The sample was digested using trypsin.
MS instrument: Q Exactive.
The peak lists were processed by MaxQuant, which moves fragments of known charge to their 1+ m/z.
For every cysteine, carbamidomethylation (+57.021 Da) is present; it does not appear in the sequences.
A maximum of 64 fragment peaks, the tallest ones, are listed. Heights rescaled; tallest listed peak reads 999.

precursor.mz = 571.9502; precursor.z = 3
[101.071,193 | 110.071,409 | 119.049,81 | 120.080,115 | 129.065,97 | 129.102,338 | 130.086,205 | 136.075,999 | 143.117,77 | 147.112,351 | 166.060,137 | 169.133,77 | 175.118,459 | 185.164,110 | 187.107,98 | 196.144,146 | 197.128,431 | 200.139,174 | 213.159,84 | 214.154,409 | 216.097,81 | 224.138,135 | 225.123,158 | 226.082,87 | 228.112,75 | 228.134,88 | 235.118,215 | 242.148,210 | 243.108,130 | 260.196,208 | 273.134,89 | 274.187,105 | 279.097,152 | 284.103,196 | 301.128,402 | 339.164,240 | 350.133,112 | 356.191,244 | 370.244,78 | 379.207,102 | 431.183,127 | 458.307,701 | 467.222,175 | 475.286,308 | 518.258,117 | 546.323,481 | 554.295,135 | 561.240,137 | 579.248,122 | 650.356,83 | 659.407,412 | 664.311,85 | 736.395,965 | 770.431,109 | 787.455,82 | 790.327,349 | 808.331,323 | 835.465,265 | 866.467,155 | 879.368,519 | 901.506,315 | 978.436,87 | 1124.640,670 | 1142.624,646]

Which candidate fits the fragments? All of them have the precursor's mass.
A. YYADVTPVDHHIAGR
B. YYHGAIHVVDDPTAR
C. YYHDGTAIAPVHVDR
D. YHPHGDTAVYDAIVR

YHPHGDTAVYDAIVR, listed as D. The counts of b and y ions that match are 1 for A, 1 for B, 2 for C and 9 for D.

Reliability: almost certain
Fragment annotation: 110.07 is imm. H, 136.08 is imm. Y, 175.12 is y1, 273.13 is a2, 274.19 is y2, 301.13 is b2, 350.13 is internal YDA, 370.24 is y3-NH3, 431.18 is b8-H2O²⁺, 458.31 is y4, 579.25 is internal PHGDTA, 736.40 is y6, 790.33 is b7-H2O, 808.33 is b7, 835.47 is y7, 879.37 is b8, 978.44 is b9